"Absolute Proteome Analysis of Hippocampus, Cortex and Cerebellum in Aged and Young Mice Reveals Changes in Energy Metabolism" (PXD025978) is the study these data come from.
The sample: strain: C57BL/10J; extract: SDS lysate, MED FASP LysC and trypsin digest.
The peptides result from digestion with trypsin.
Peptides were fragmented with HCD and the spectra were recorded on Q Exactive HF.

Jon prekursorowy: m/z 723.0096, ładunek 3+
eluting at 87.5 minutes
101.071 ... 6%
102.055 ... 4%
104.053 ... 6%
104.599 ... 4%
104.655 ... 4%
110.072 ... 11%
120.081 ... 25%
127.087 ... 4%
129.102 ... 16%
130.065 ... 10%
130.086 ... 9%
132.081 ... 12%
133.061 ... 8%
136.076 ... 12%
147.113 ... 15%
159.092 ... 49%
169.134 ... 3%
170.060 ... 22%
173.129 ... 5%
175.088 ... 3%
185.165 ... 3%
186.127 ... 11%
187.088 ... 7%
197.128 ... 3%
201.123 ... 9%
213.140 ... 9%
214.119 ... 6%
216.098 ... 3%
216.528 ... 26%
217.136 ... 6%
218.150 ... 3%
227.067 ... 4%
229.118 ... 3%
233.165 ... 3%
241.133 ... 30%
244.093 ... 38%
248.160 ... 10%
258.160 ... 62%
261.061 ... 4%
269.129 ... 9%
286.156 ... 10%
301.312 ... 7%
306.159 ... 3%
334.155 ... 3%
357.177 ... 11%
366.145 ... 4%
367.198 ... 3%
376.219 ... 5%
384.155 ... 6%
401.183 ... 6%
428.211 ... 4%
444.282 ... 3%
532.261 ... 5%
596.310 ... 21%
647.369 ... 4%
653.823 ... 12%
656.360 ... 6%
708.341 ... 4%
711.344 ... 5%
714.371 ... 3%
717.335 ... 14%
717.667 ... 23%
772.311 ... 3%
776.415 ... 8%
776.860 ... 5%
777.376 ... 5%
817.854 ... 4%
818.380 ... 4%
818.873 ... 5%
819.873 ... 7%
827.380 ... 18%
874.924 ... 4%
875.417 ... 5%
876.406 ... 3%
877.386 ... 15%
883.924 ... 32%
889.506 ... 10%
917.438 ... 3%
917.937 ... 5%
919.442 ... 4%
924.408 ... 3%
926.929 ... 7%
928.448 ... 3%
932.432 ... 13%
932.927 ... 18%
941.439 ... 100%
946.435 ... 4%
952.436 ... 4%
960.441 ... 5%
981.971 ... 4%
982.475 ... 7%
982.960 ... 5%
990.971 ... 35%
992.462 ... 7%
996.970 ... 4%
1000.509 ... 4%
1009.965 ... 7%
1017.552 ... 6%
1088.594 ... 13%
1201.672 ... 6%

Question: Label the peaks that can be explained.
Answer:
- E immonium, 102.055
- M immonium, 104.053
- y1-H2O, 129.102
- y1-NH3, 130.086
- y1, 147.113
- W immonium, 159.092
- DL-CO internal, 201.123
- DL internal, 229.118
- y2, 248.160
- a2, 258.160
- b2, 286.156
- b3, 401.183
- y9++, 596.310
- y10++, 653.823
- y11++, 711.344
- p-NH3+++, 717.335
- p-NH3+++ isotope, 717.667
- y12++, 776.860
- y13-H2O++, 818.380
- y13-NH3++, 818.873
- y13++, 827.380
- y14-H2O++, 874.924
- y14-NH3++, 875.417
- y14++, 883.924
- y15-H2O++, 932.432
- y15-NH3++, 932.927
- y15++, 941.439
- b15++, 960.441
- y16-H2O++, 981.971
- y16-H2O++ isotope, 982.475
- y16++, 990.971

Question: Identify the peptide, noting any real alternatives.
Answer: WVDLTMDDIRRMEEETK - 99%
Further peaks fit a co-eluting peptide: DQIAQLEASLSAAK (2+, m/z 722.89): y2 218.150, b2 244.093, b3 357.177, y4 376.219, b4 428.211, y7 647.369, y8 776.415, y10 1017.552, y11 1088.594, y12 1201.672